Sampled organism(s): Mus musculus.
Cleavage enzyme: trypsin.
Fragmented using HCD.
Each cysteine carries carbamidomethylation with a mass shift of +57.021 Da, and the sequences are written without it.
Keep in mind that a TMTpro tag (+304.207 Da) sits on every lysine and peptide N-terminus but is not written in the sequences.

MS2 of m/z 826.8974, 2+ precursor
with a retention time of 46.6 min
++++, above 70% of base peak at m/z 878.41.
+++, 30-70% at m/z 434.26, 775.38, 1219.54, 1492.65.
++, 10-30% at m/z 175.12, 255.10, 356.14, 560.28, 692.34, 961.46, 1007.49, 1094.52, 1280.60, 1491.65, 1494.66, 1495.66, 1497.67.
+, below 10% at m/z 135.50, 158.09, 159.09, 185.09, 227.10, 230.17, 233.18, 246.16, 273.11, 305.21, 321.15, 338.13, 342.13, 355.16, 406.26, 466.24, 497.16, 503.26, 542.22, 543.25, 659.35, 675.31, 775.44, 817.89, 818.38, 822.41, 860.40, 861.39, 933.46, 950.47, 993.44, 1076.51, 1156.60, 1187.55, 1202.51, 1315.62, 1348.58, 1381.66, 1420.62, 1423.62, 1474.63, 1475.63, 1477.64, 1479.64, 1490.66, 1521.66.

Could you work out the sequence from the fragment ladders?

Precursor neutral mass is 1651.780 Da (m/z 826.8974, charge state 2+).

y series (read from the C-terminus; start 19.018, water plus a proton):
y1 175.12: +156.10 = R
y3 466.24: +291.12 = a mass that would fit Q + Y
y5 692.34: +226.10 = a mass that would fit E + P
y6 878.41: +186.07 = W
y7 993.44: +115.03 = D
y9 1219.54: +226.10 = a mass that would fit E + P
MH+ - last y ion: 433.25 = E with the terminal +304.21

Reading the b ions from the N-terminus, with a proton (1.007) as the start:
b1 434.26: +433.25 = E with the terminal +304.21
b 775.38: +341.12 = a gap that this step does not resolve
b 961.46: +186.08 = W
b 1187.55: +226.09 = a mass that would fit E + P
b 1315.62: +128.07 = Q
Mass difference, last b ion to MH+ minus H2O: 319.16 = a mass that would fit R + Y

Joining the ladders at b 1315.62 and y 175.12: 163.05 = Y

Sequence with mass gaps: E<gap 226.10>DW<gap 226.09>QYR.

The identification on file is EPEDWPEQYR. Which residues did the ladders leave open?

Gap 226.10 -> PE (226.095)
Gap 226.09 -> PE (226.095)
Its calculated mass is 1651.780 Da, and the precursor gives 1651.780.

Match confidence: 99%
Peak assignments: 158.09 [y(1)-NH3] | 159.09 [imm(W)] | 175.12 [y(1)] | 227.10 [internal-PE] | 305.21 [cleaved tag] | 321.15 [y(2)-NH3] | 342.13 [internal-PED] | 355.16 [internal-PEQ] | 406.26 [a(1)] | 434.26 [b(1)] | 466.24 [y(3)] | 675.31 [y(5)-NH3] | 692.34 [y(5)] | 775.38 [b(4)] | 817.89 [precursor-H2O²⁺] | 818.38 [precursor-NH3²⁺] | 860.40 [y(6)-H2O] | 861.39 [y(6)-NH3] | 878.41 [y(6)] | 961.46 [b(5)] | 993.44 [y(7)] | 1187.55 [b(7)] | 1202.51 [y(9)-NH3] | 1219.54 [y(9)] | 1315.62 [b(8)]